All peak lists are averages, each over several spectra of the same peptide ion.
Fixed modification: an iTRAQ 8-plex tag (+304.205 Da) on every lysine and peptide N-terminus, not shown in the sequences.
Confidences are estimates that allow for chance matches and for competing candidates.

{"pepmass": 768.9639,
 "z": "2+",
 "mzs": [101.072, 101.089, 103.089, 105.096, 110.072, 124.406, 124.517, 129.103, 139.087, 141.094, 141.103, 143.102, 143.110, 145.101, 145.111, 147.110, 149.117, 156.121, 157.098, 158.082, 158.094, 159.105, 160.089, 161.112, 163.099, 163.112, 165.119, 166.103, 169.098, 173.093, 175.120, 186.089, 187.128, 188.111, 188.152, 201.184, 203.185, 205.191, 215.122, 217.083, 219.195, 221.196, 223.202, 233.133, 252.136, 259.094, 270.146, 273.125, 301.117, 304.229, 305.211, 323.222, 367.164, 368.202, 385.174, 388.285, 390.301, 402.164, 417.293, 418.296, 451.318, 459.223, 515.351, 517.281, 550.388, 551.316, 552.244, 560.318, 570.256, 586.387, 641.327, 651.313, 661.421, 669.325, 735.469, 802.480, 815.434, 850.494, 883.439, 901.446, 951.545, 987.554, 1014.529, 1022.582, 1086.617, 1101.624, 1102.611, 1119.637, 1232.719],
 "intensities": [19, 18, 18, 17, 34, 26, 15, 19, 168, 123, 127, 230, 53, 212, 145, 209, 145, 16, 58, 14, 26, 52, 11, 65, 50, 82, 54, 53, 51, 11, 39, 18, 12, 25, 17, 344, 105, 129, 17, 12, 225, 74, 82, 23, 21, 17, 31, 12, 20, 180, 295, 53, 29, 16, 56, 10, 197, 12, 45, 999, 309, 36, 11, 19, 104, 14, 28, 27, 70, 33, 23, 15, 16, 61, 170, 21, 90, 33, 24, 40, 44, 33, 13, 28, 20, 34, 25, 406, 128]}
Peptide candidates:
* LPATDGQVK - near certain, 99%
Formula: C54[13C]14H117N17[15N]2O20; Calculated monoisotopic mass: 1535.9133 Da; Intensity explained: 43%; Organism: Escherichia coli
Fragment assignments: immonium Q at 101.072, internal PAT-H2O at 252.136, internal PAT at 270.146, internal DGQ at 301.117, tag ion at 305.211, internal PATD at 385.174, a1 at 390.301, internal TDGQ at 402.164, b1 at 418.296, y1 at 451.318, b2 at 515.351, y2 at 550.388, y8-H2O++ at 551.316, y8++ at 560.318, internal PATDGQ at 570.256, b3 at 586.387, y3-NH3 at 661.421, y4 at 735.469, y5 at 850.494, y6 at 951.545, b7 at 987.554, y7 at 1022.582, b8 at 1086.617, y8-H2O at 1101.624, y8-NH3 at 1102.611, y8 at 1119.637

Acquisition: The sample was taken from Escherichia coli. Fragmentation was carried out by HCD.